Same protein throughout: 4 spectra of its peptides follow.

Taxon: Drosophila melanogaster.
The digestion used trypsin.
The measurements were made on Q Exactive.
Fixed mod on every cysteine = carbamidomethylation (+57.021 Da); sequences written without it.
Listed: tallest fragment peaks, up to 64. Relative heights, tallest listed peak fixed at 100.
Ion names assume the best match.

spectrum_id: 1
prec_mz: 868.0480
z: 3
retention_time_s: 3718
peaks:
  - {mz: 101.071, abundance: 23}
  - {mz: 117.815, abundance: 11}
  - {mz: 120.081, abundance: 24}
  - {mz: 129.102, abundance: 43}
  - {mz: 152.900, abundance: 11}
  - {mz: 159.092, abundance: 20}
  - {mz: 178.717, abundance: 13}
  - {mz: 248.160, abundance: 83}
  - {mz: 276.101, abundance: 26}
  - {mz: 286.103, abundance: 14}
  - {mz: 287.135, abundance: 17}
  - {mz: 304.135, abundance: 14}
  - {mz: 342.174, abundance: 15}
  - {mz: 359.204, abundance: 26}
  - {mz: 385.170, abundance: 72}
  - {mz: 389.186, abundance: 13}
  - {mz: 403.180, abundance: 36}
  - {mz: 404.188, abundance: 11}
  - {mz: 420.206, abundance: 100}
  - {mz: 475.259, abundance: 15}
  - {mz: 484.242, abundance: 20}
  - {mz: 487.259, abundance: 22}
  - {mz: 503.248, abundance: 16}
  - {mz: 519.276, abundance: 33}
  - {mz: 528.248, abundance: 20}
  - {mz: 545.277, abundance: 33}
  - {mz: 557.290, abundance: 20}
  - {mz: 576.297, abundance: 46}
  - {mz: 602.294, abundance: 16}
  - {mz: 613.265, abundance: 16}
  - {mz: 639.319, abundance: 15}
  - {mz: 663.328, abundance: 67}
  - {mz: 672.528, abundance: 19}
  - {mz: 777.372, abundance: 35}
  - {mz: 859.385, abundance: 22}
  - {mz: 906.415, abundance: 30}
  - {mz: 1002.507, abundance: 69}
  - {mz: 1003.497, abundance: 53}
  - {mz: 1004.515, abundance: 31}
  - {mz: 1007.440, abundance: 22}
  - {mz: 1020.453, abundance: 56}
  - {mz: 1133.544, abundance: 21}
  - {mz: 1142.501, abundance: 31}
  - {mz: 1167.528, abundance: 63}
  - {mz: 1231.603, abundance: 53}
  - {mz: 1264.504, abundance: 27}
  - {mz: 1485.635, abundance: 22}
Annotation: 248.160: y2; 420.206: y4; 519.276: y5; 576.297: y6; 663.328: y7; 777.372: y8; 389.186: y8++; 906.415: y9; 1020.453: y10; 1167.528: y11; 304.135: b3; 545.277: b5; 602.294: b6; 403.180: y4-NH3; 528.248: b5-NH3; 129.102: a2; 276.101: int(M(+15.99)Q); 101.071: immonium Q; 120.081: immonium F; 159.092: immonium W
Assignment: GVM(+15.99)QIGWASNSCQFNENSGVGDTK
Confidence in the match: 0.99

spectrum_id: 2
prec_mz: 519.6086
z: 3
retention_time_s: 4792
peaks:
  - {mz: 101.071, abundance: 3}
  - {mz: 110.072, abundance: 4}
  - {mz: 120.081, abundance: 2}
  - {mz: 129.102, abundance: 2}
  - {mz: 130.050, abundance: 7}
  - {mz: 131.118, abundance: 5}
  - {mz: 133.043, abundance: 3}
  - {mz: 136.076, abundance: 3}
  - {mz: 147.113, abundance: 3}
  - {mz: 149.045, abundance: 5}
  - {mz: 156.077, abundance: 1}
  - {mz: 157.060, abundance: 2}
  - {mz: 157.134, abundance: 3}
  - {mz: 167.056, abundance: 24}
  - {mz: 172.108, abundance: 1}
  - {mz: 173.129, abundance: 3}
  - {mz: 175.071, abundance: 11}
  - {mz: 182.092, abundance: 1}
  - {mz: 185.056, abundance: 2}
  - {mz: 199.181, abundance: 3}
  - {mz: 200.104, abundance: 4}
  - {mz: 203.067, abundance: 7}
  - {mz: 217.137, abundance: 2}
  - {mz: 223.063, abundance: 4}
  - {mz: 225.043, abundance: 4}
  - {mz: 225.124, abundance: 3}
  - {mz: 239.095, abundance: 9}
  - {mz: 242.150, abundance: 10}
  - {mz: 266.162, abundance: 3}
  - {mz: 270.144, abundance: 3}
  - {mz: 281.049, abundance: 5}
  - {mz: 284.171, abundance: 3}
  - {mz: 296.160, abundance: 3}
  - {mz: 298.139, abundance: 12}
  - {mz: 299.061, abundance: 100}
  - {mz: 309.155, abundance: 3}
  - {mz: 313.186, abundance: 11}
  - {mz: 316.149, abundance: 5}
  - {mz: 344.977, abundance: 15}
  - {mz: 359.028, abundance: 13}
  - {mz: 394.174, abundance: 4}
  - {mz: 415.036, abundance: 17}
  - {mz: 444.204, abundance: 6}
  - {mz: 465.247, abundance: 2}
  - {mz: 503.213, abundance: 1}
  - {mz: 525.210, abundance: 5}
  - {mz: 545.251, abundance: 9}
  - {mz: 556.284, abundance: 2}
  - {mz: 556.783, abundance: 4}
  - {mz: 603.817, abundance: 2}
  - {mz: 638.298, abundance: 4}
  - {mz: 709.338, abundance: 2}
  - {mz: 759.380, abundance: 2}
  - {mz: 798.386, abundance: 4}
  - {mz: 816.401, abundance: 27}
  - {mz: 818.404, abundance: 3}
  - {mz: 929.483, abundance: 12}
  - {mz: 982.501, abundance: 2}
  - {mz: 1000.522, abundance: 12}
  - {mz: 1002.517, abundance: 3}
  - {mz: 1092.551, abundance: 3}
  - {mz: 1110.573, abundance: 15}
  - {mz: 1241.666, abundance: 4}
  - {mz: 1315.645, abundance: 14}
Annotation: 147.113: y1; 284.171: y2; 444.204: y3; 545.251: y4; 759.380: y6; 816.401: y7; 929.483: y8; 465.247: y8++; 1000.522: y9; 1241.666: y11; 203.067: b2; 316.149: b3; 129.102: y1-H2O; 266.162: y2-H2O; 798.386: y7-H2O; 982.501: y9-H2O; 1110.573: y10-H2O; 556.284: y10-NH3++; 185.056: b2-H2O; 298.139: b3-H2O; 175.071: a2; 242.150: int(ALG); 313.186: int(LQA); 101.071: immonium Q; 110.072: immonium H; 133.043: immonium C(cam)
Assignment: DSLLQALGTLTCHK
Confidence in the match: 0.99
Further peaks fit a co-eluting peptide: MIEEIACAIMSCK (3+, m/z 519.24): 394.174: y3; 503.213: b4; 638.298: y5; 709.338: y6

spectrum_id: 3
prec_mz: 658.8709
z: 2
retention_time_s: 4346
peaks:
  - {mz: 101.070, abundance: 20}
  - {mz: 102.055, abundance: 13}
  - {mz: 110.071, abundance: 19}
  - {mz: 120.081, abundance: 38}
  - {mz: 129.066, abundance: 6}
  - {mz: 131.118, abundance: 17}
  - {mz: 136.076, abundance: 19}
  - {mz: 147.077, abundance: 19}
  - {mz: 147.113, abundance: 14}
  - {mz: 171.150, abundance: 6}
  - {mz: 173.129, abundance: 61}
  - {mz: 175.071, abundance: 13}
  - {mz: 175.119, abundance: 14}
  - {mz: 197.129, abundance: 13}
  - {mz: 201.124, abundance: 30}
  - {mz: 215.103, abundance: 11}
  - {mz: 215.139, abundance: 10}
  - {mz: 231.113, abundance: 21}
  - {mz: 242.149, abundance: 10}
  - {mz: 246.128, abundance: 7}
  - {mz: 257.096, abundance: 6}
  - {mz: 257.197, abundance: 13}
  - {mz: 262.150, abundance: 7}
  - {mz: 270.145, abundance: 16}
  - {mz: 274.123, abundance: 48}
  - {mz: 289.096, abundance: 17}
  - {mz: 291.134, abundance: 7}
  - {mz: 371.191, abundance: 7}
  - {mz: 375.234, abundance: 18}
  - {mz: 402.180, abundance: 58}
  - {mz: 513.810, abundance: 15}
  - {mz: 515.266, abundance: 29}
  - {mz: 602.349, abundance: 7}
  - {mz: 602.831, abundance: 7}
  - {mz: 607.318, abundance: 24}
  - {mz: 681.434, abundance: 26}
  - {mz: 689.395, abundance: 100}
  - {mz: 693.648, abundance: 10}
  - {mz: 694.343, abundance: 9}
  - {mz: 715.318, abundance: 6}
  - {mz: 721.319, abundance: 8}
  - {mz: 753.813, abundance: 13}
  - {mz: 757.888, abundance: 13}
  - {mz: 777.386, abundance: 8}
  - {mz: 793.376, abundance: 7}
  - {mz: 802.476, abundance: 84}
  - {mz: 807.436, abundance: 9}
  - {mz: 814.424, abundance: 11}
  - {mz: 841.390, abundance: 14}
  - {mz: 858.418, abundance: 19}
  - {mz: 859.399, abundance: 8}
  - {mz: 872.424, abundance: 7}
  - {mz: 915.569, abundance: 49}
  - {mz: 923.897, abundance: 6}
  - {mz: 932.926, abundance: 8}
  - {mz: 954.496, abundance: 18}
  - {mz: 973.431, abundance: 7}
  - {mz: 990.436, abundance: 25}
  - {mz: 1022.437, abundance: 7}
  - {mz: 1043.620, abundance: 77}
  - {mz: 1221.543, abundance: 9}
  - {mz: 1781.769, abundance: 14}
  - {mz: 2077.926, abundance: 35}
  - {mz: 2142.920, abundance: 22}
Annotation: 175.119: y1; 262.150: y2; 375.234: y3; 689.395: y6; 802.476: y7; 915.569: y8; 1043.620: y9; 274.123: b2; 402.180: b3; 515.266: b4; 246.128: a2; 101.070: immonium Q
Assignment: ICQLISQVLSR
Confidence in the match: 0.99

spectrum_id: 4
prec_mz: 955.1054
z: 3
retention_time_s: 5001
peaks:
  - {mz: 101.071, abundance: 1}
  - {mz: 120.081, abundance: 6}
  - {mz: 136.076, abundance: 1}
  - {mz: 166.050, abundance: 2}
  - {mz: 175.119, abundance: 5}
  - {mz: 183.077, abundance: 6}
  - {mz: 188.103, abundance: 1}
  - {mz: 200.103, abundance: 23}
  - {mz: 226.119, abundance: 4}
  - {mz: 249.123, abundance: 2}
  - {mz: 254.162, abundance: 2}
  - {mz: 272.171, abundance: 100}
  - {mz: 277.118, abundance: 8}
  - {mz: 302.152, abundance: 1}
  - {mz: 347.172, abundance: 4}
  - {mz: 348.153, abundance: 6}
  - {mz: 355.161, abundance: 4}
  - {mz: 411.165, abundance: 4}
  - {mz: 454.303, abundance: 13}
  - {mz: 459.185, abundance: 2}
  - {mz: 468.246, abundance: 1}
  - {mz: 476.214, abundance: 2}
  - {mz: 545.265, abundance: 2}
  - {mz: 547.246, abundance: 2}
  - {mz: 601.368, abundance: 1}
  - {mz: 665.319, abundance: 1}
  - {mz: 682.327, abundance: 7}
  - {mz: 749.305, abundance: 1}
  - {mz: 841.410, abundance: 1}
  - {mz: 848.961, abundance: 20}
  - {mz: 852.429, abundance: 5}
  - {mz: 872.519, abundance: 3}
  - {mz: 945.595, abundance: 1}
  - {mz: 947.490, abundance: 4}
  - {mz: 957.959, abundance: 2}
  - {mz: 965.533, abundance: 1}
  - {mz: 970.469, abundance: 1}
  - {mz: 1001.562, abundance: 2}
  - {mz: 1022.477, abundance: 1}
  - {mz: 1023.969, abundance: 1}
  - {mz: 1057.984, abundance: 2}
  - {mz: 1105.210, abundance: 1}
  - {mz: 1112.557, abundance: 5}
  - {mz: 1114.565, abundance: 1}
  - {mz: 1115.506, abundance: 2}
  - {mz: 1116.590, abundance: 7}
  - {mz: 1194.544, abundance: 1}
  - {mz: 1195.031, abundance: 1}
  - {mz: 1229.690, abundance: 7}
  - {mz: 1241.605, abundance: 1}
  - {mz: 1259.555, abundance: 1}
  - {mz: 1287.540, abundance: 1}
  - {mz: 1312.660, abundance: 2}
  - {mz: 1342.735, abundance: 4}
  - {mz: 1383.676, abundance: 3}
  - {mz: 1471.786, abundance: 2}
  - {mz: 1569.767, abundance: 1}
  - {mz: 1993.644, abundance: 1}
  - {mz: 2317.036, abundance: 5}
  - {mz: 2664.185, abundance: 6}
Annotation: 175.119: y1; 272.171: y2; 545.265: y5; 682.327: y6; 852.429: y8; 965.533: y9; 1241.605: y11; 1312.660: y12; 1383.676: y13; 957.959: y18++; 1022.477: y19++; 1057.984: y20++; 1115.506: y21++; 2317.036: y22; 1194.544: y23++; 2664.185: y25; 200.103: b2; 347.172: b3; 476.214: b4; 547.246: b5; 749.305: b7; 254.162: y2-H2O; 947.490: y9-H2O; 183.077: b2-NH3; 459.185: b4-NH3; 1195.031: b23-NH3++; 1287.540: b25-H2O++; 249.123: int(FE-CO); 277.118: int(FE); 348.153: int(FEA); 101.071: immonium Q; 120.081: immonium F
Assignment: AQFEASDAECSVNAAAEFLGIHSADPR
Confidence in the match: 0.99

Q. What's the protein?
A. RING-type E3 ubiquitin transferase (Kpc1, Q9VFC4).

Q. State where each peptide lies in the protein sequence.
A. GVMQIGWASNSCQFNENSGVGDTK (144-167), AQFEASDAECSVNAAAEFLGIHSADPR (844-870), DSLLQALGTLTCHK (878-891), ICQLISQVLSR (1085-1095).

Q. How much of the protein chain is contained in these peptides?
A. In residues: 76 of 1332, or 6%.